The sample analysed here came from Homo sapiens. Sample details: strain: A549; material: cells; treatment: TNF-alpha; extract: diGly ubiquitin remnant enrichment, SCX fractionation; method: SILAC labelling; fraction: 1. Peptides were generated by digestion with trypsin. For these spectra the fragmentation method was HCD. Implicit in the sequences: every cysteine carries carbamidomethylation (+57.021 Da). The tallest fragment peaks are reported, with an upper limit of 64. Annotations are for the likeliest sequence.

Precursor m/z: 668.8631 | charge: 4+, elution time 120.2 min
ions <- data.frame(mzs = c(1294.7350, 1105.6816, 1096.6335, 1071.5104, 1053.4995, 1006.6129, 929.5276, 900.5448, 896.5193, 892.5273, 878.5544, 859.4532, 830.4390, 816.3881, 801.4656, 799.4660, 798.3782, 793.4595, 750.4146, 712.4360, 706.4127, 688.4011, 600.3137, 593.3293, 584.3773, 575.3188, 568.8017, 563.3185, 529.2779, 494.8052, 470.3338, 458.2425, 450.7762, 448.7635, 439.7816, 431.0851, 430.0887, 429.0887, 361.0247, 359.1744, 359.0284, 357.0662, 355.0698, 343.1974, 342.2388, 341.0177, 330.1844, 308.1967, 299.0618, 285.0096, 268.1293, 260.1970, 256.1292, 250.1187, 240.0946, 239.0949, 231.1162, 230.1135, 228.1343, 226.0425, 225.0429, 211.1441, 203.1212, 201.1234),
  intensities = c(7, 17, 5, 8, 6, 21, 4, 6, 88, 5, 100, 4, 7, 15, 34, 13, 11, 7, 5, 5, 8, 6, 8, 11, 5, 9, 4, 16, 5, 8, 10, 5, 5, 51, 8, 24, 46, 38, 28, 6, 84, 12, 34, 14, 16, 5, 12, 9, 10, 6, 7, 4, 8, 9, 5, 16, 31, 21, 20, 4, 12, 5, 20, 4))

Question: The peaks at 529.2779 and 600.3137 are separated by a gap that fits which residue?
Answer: The peaks are 71.0358 apart, matching alanine (A) with residue mass 71.0371.

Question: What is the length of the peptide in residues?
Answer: Residue count: 25.

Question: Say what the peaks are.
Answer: 260.1970 = y2 +LK, 470.3338 = y4 +PI, 584.3773 = y5 +N, 712.4360 = y6 +Q, 799.4660 = y7 +S, 896.5193 = y8 +P, 448.7635 = y8(2+), 1096.6335 = y10 +SL, 1294.7350 = y12 +PT, 801.4656 = y15(2+) +PPL, 230.1135 = b2 +TQ, 343.1974 = b3 +L, 529.2779 = b4 +W, 600.3137 = b5 +A, 816.3881 = b7 +SE, 1071.5104 = b10 +PGT, 798.3782 = b7-H2O, 1053.4995 = b10-H2O, 256.1292 = internal-PGT, 308.1967 = internal-PPL, 458.2425 = internal-LWAS, 563.3185 = internal-PGTPPL, 593.3293 = internal-PPLPTS

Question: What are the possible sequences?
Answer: TQLWASEPGTPPLPTSLPSQNPILK, 99%